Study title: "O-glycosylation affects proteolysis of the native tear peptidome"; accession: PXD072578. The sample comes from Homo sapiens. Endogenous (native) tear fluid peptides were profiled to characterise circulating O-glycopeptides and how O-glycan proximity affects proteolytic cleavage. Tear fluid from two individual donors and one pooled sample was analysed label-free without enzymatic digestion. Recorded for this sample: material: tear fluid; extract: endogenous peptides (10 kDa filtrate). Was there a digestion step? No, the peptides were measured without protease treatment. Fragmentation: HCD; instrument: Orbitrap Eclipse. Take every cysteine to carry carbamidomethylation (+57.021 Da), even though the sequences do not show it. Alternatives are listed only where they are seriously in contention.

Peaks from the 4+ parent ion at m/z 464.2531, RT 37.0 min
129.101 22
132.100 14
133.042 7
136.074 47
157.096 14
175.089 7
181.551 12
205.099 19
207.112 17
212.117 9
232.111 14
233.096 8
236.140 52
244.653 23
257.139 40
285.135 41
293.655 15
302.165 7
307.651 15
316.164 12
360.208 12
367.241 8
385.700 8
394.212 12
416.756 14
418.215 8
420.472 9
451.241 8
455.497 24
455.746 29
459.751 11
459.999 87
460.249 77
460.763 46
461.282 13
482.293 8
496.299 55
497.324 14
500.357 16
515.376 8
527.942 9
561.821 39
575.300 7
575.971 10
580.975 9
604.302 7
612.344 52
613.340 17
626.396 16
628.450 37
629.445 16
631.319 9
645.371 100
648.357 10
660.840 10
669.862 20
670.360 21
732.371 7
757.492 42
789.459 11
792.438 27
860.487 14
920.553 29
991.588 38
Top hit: KKCVDTMAYEKRVLI
P(correct): 0.99
Theoretical neutral mass: 1852.9903 Da
Explained intensity: 49%
Bond coverage: 11 of 14
Protein's organism: Homo sapiens
Observed mass: 1852.983 Da
Peak assignments: 132.10: y1; 500.36: y4; 628.45: y5; 757.49: y6; 920.55: y7; 991.59: y8; 496.30: y8^2; 561.82: y9^2; 612.34: y10^2; 669.86: y11^2; 575.97: y14^3; 129.10: b2^2; 631.32: b5; 316.16: b5^2; 732.37: b6; 307.65: b5-17^2; 459.75: prec-18^4; 460.00: prec-17^4; 205.10: internal-TM-28; 233.10: internal-TM; 133.04: imm. C(cam); 136.07: imm. Y; 460.25: prec-17^4 isotope; 670.36: y11^2 isotope